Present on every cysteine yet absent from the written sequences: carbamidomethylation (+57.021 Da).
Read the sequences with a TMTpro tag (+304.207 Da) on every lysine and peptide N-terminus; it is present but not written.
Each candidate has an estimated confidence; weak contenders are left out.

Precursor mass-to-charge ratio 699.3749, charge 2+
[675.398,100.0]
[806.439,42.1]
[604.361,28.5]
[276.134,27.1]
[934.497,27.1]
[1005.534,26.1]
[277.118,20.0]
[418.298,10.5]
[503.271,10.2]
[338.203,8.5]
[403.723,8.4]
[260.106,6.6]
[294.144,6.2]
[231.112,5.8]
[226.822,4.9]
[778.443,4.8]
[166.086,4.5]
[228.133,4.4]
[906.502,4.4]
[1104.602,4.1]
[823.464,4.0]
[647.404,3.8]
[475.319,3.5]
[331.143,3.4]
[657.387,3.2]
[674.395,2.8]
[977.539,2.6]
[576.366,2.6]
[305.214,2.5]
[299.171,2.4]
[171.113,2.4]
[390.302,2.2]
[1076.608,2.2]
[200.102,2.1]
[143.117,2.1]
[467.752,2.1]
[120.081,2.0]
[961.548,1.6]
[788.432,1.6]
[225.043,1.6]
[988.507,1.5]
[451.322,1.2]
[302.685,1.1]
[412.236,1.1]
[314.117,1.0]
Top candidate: LGEAMQAVQF, firm, 99%
Mods: only the fixed ones; Molecular formula: C56[13C]7H101N13[15N]2O18S; Error: +0.5 ppm; Backbone bonds with an ion: 9 of 9; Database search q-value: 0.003; Observed mass: 1396.735 Da; Specificity: one end was not made by the enzyme; Order not shown by the fragments: none
Peak annotations: 120.081 F immonium | 143.117 int(AV-CO) | 166.086 y1 | 171.113 int(AV) | 200.102 int(QA) | 228.133 int(VQ) | 260.106 int(MQ) | 276.134 y2-H2O | 277.118 y2-NH3 | 294.144 y2 | 299.171 int(QAV) | 305.214 whole tag | 331.143 int(AMQ) | 390.302 a1 | 418.298 b1 | 475.319 b2 | 576.366 a3 | 604.361 b3 | 647.404 a4 | 657.387 b4-H2O | 675.398 b4 | 778.443 a5 | 788.432 b5-H2O | 806.439 b5 | 906.502 a6 | 934.497 b6 | 977.539 a7 | 988.507 b7-NH3 | 1005.534 b7 | 1076.608 a8 | 1104.602 b8

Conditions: Proteolysis was carried out with trypsin. Instrument for these spectra: Orbitrap Fusion Lumos.